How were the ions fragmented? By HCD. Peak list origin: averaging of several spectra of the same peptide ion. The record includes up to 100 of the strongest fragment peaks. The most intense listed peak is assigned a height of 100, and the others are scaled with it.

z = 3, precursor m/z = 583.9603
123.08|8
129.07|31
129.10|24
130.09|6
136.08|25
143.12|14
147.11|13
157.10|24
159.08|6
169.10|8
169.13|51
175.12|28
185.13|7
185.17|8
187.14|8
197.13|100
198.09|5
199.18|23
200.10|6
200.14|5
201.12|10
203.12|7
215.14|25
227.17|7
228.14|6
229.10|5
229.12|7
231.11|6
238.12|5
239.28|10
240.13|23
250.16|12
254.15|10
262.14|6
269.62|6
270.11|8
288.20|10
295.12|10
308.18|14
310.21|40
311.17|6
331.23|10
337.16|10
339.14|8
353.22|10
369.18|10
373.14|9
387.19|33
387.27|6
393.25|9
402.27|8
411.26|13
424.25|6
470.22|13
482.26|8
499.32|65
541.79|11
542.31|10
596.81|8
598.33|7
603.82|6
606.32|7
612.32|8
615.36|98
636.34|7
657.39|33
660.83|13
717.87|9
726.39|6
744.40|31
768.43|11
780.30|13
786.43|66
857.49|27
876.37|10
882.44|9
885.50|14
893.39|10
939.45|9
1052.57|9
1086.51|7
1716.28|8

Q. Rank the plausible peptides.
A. QFC[+57.0215]SEQLLEPMVLR 0.99

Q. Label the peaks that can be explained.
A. 175.12 y(1), 288.20 y(2), 308.18 y(5)^2, 387.27 y(3), 598.33 y(5)-NH3, 615.36 y(5), 726.39 y(6)-H2O, 744.40 y(6), 780.30 b(6), 857.49 y(7), 893.39 b(7)

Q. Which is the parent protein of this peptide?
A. Uncharacterized transporter YfbS (yfbS, P0AFU2), residues 300 to 313.

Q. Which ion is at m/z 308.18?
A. The peak at m/z 308.18 comes from y(5)^2, that is, the last 5 residues (PMVLR), charge 2+.